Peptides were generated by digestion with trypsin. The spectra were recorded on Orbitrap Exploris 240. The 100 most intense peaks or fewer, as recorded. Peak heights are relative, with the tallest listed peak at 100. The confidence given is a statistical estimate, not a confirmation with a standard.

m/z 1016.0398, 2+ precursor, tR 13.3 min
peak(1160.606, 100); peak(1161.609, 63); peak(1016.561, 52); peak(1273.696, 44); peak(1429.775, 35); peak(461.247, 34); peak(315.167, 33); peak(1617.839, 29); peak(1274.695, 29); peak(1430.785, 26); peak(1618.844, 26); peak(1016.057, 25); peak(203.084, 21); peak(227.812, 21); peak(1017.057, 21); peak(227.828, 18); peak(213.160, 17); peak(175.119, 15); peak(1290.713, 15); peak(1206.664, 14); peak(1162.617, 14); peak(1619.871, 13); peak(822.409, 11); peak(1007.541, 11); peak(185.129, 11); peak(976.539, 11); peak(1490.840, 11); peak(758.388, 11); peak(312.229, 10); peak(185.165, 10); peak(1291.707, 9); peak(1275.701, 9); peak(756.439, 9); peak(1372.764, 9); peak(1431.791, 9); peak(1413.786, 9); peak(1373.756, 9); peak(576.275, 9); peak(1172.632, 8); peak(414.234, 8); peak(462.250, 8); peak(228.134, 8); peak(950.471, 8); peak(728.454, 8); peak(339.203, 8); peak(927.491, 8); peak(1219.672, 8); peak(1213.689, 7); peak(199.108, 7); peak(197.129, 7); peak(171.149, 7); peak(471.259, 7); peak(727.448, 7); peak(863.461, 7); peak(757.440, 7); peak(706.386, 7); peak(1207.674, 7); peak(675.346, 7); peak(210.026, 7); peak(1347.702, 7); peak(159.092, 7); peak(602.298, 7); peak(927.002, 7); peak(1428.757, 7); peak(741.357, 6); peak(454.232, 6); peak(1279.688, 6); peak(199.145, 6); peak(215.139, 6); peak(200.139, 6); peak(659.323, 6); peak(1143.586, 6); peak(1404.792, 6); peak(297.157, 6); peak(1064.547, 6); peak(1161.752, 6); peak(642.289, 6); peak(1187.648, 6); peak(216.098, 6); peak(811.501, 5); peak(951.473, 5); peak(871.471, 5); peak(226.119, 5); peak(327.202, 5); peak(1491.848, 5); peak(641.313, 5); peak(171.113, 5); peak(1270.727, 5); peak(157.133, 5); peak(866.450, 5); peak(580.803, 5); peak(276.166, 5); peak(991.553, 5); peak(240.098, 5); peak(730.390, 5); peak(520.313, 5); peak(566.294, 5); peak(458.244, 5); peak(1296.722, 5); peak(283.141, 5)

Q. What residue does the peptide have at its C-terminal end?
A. R, arginine.

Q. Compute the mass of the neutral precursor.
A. (m/z − 1.00728) × 2 = 2030.065 Da.

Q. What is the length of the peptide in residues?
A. Length: 19 residues.

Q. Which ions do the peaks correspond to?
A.
  175.12 y1
  276.17 y2
  461.25 y4
  576.28 y5
  675.35 y6
  822.41 y7
  950.47 y8
  1160.61 y10
  580.80 y10^2
  1273.70 y11
  1372.76 y12
  1429.78 y13
  1617.84 y15
  315.17 b3
  414.23 b4
  471.26 b5
  602.30 b6
  659.32 b7
  758.39 b8
  871.47 b9
  1143.59 y10-17
  706.39 y13-18^2
  297.16 b3-18
  454.23 b5-17
  641.31 b7-18
  642.29 b7-17
  741.36 b8-17
  730.39 a8
  1007.54 p-17^2
  185.17 internal-LV-28
  200.14 internal-NL-28
  213.16 internal-LV
  228.13 internal-NL
  327.20 internal-NLV
  339.20 internal-PLQ
  462.25 y4 M+1
  951.47 y8 M+1
  1161.61 y10 M+1
  1162.62 y10 M+2
  1274.70 y11 M+1
  1275.70 y11 M+2
  1373.76 y12 M+1
  1430.79 y13 M+1
  1431.79 y13 M+2
  1618.84 y15 M+1

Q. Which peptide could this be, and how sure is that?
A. SNLVGMGVLPLQFVDGQTR (confident, 99%)